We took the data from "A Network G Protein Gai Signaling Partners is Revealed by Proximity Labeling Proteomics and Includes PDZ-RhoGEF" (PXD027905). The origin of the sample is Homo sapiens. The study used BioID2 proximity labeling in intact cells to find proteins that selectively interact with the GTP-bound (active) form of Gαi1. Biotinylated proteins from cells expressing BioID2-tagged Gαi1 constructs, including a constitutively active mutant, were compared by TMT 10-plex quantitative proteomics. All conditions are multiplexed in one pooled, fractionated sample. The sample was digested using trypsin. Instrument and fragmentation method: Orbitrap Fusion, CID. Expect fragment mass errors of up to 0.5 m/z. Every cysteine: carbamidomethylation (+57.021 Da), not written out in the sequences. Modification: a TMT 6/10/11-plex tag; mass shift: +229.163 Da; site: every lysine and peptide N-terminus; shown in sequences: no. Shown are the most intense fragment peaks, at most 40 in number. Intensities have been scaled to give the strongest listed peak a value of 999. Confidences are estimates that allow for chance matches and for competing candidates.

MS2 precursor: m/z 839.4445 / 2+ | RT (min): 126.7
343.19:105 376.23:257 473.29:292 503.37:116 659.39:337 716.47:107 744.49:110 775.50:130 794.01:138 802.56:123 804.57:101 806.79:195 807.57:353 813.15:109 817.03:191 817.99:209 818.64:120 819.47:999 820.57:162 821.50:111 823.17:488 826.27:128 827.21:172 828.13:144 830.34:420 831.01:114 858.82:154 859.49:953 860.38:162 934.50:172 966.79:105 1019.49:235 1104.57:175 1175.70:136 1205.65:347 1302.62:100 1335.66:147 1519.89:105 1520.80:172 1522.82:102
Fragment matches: 376.23 y1+ +K, 659.39 y3+ +PW, 819.47 y4+ +C, 934.50 y5+ +D, 1104.57 y7+ +GL, 1175.70 y8+ +A, 1335.66 y9+ +C, 343.19 b1+ +L, 503.37 b2+ +C, 744.49 b5+ +AGL, 859.49 b6+ +D, 1019.49 b7+ +C, 1302.62 b9+ +PW, 716.47 a5+, 830.34 p-H2O++, 820.57 y4+ iso1, 860.38 b6+ iso1
Likeliest peptide: LCAGLDCPWK
Est. probability: 99%
PTMs: only the fixed ones
Molecular formula: C69[13C]8H122N16[15N]2O19S2
Precursor error: -2.4 ppm
Explained intensity: 53%
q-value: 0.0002
Taxon: Homo sapiens
Stretches of unproven order: G4-L5, P8-W9